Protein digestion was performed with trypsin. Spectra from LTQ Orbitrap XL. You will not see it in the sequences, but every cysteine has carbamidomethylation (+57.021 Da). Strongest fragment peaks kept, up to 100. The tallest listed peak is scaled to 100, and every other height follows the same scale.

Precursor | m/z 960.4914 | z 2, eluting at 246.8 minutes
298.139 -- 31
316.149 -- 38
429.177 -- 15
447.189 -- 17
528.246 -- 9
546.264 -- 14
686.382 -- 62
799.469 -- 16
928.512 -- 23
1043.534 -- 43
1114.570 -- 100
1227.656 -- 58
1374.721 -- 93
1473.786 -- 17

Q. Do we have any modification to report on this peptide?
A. None to report.

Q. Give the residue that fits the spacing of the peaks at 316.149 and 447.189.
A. Taking the difference yields 131.040, in agreement with methionine (M), residue mass 131.040.

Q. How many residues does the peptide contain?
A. 17 residues long.

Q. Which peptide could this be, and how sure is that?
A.
1) ESVMVFIADELPEATIR - 0.99

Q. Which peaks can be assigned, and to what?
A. 298.139 [b3-H2O], 316.149 [b3], 429.177 [b4-H2O], 447.189 [b4], 528.246 [b5-H2O], 686.382 [y6], 799.469 [y7], 928.512 [y8], 1043.534 [y9], 1114.570 [y10], 1227.656 [y11], 1374.721 [y12], 1473.786 [y13]

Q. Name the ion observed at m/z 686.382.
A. The peak at m/z 686.382 belongs to y6, i.e. the last 6 residues (PEATIR), charge 1+.